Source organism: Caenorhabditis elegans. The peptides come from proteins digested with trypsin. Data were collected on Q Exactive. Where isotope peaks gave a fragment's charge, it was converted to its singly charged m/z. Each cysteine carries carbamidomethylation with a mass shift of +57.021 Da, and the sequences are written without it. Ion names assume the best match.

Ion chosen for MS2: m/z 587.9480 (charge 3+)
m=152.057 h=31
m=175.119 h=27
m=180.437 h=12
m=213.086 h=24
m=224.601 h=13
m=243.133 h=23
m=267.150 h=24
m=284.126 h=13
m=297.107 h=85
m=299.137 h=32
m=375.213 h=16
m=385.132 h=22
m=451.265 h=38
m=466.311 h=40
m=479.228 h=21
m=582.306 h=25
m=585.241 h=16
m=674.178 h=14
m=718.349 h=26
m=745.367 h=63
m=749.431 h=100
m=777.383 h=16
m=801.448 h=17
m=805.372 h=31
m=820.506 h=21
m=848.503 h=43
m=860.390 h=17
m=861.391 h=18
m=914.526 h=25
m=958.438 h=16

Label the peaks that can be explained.
175.119: y1
451.265: y3
582.306: y4
745.367: y5
860.390: y6
479.228: y7²⁺
718.349: b6
805.372: b7
777.383: a7
861.391: y6 iso1

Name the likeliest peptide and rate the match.
#1 GLRFDESPDYMYLR 0.99

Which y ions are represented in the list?
y1, y3, y4, y5, y6 and y7.

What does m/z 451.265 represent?
The annotation at m/z 451.265 is y3, which stands for the last 3 residues (YLR), charge 1+.

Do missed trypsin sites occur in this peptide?
The sequence shows 1: after R3.